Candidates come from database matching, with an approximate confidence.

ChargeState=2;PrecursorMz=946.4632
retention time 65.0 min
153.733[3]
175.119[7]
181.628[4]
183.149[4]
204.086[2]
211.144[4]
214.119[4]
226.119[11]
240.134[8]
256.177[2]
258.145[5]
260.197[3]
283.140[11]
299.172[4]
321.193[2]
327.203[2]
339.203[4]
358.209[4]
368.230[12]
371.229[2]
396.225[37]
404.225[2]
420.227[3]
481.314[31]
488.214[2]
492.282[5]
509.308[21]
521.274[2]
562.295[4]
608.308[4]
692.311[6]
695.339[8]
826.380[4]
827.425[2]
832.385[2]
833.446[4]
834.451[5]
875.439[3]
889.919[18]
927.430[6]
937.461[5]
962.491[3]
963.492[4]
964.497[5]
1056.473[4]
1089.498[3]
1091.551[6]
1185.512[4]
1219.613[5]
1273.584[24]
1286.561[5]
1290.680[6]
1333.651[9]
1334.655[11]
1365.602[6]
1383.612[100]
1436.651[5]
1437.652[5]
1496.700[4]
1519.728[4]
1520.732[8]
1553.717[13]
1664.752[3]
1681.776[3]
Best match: LPQGLPTEETMSSTC[+57.0215]LK (99%)
Modifications: carbamidomethylation on C15; Calculated monoisotopic mass: 1890.9067 Da; Bond coverage: 15 of 16; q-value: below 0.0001; Source protein: Large ribosomal subunit protein uL30m (Mrpl30, G3I700); Neutral mass: 1890.912 Da
Matched peaks:
1383.61,y_12
396.23,b_4
481.31,a_5
509.31,b_5
889.92,y_16 2+
1553.72,y_14
368.23,a_4
226.12,PQ internal
283.14,PQG internal
695.34,y_6
692.31,y_12 2+
927.43,y_8
1365.60,y_12-H2O
1286.56,y_11
492.28,b_5-NH3
937.46,precursor-H2O 2+
826.38,y_7
183.15,a_2
1056.47,y_9
1185.51,y_10
211.14,b_2
299.17,QGL internal
608.31,y_5
1496.70,y_13
339.20,b_3
420.23,y_3
1681.78,y_15
260.20,y_2
1664.75,y_15-NH3
521.27,y_4
321.19,b_3-H2O
832.39,y_15-H2O 2+
Likely co-fragmented peptide: GSLLWNQQEGTLSATQR [z=2] - y_1 175.12, b_3 258.15, b_4 371.23, y_3 404.23, y_5 562.30, y_8 833.45, y_9 962.49

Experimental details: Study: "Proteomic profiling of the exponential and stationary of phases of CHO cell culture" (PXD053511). This sample is of Cricetulus griseus origin. Peptides were produced with trypsin as the protease. MS2 spectra: HCD, acquired on Orbitrap Eclipse.